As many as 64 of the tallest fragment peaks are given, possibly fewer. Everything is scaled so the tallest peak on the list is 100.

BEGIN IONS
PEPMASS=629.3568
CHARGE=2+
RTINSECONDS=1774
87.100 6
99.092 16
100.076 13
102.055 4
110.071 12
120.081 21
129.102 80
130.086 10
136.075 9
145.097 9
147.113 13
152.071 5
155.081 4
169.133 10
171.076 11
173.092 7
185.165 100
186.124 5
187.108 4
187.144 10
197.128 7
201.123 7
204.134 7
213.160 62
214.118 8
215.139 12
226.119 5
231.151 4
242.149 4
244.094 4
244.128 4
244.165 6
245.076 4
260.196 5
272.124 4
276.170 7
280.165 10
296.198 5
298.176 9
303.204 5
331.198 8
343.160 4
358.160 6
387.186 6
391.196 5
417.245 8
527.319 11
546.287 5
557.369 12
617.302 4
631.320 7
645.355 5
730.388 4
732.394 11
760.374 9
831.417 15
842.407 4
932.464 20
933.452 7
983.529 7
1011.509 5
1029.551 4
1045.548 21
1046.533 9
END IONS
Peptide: IVLTADVENVGK
Estimated confidence: firm, 99%
Other possibilities: nothing close
Monoisotopic mass: 1256.6976 Da; Error: +1.1 ppm; Explained intensity: 53%; Backbone bonds with an ion: 10 of 11; Species: Pseudoramibacter alactolyticus
Marked peaks: Imm-E = 102.06; y1-H2O = 129.10; y1-NH3 = 130.09; y1 = 147.11; a2 = 185.17; y2-H2O = 186.12; y2-NH3 = 187.11; y2 = 204.13; b2 = 213.16; y3 = 303.20; internal-VEN = 343.16; internal-TADV = 387.19; y4 = 417.25; y5 = 546.29; y6 = 645.36; y7 = 760.37; y8 = 831.42; y9 = 932.46; y10 = 1045.55

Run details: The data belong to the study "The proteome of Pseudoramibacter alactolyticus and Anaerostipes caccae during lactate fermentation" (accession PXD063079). The study covers Anaerostipes caccae and Pseudoramibacter alactolyticus. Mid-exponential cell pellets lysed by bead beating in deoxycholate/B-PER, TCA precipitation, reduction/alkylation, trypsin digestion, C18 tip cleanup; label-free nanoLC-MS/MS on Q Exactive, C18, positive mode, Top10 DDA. Experimental condition: material: cells; time: mid-exponential phase. Cleavage enzyme: trypsin. The fragmentation method was HCD, and the measurements were made on Q Exactive.